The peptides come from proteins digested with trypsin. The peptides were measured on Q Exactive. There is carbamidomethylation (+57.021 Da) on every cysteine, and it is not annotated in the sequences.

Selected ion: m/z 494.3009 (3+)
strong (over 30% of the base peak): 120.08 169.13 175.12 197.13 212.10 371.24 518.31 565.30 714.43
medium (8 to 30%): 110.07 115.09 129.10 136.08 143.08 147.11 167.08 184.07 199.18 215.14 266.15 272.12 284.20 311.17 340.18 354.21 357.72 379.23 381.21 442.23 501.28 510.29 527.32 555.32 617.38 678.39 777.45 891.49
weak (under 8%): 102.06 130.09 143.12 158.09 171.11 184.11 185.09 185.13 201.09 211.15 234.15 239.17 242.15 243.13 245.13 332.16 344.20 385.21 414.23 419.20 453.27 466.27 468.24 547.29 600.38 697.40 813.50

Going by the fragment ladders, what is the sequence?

Precursor record: m/z 494.3009 | charge 3+ | neutral mass 1479.881 Da.

y series (read from the C-terminus; start 19.018, water plus a proton):
y1 175.12: +156.10 = R
y3 371.24: +196.12 = a gap that may be P + V (this step gives no order)
y4 518.31: +147.07 = F
y5 617.38: +99.07 = V
y6 714.43: +97.05 = P
y7 813.50: +99.07 = V
Final y -> MH+: 667.39 = an unresolved gap

b-ion ladder, read starting at the N-terminus, from a single proton (1.007):
b2 143.08: +142.07 = a mass that would fit A + A
b3 272.12: +129.04 = E
b4 385.21: +113.09 = L/I
b6 555.32: +170.11 = a gap that may be A + V, or G + L/I (this step gives no order)

Across the two ladders, b 555.32 to the complement of y 813.50: 113.08 = L/I

Together the steps give <142.07>EL<170.11>LVPVF<196.12>R, with each open stretch written as its mass. Mass does not tell L from I, so L stands for either.

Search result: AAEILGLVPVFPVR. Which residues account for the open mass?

142.07 = AA (calculated 142.074)
170.11 = LG (calculated 170.106)
196.12 = PV (calculated 196.121)
Peptide mass: 1479.881 Da (calculated).

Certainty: very high, 99%
Fragment annotation: 714.43 y6; 518.31 y4; 169.13 int. VP-CO; 197.13 int. VP; 175.12 y1; 120.08 imm. F; 371.24 y3; 617.38 y5; 115.09 a2; 143.08 b2; 354.21 y3-NH3; 272.12 b3; 555.32 b6; 284.20 int. ILG; 357.72 y6++; 215.14 int. EI-CO; 527.32 a6; 501.28 y4-NH3; 344.20 int. PVF; 697.40 y6-NH3; 243.13 int. EI; 385.21 b4; 171.11 int. LG; 201.09 int. AE; 143.12 int. LG-CO; 158.09 y1-NH3; 245.13 int. FP; 813.50 y7; 102.06 imm. E